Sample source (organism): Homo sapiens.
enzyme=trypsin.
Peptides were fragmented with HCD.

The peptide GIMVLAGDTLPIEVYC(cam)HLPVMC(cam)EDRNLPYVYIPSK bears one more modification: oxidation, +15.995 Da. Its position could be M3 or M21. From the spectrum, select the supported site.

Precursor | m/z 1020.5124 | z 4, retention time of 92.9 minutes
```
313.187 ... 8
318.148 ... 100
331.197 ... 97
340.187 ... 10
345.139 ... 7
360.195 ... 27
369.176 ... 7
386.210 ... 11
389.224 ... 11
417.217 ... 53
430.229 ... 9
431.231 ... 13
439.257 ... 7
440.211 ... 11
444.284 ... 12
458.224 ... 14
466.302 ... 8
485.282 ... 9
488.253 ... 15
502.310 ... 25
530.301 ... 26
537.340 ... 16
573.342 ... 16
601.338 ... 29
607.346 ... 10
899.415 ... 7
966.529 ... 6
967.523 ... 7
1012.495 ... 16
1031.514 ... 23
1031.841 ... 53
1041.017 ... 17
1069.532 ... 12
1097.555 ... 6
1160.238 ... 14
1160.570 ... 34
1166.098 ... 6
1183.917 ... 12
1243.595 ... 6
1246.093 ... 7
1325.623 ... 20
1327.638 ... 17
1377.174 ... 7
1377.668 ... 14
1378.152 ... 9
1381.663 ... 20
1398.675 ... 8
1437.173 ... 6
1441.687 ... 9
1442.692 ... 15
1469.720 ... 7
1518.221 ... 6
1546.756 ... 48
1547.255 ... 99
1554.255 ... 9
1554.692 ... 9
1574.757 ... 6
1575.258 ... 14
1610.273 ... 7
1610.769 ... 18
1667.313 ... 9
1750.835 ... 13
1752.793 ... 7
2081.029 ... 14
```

b3 at 318.148, b4 at 417.217 and y25++ at 1546.756: consistent with M3, not with M21. The modification lies on M3, hence GIM(ox)VLAGDTLPIEVYC(cam)HLPVMC(cam)EDRNLPYVYIPSK.

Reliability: almost certain
Peaks accounted for:
- 318.148: b3
- 1547.255: y25++ M+1
- 331.197: y3
- 417.217: b4
- 1031.841: y25+++ M+1
- 1546.756: y25++
- 1160.570: y29+++ M+1
- 601.338: b6
- 360.195: internal IM(ox)V
- 530.301: b5
- 1031.514: y25+++
- 1327.638: y21++
- 1041.017: y17++
- 573.342: a6
- 537.340: b6-CH4SO
- 488.253: internal NLPY
- 1377.668: y22++ M+1
- 1160.238: y29+++
- 2081.029: y17
- 431.231: internal M(ox)VLA
- 1183.917: y30+++
- 444.284: y4
- 389.224: a4
- 607.346: y5
- 340.187: internal PIE
- 1441.687: y23++
- 466.302: b5-CH4SO
- 313.187: y3-H2O
- 345.139: internal AGDT
- 439.257: internal PIEV
- 1246.093: y20++
- 1377.174: y22++
- 1166.098: y19++
- 1243.595: b22++
- 966.529: y8
- 1097.555: y18++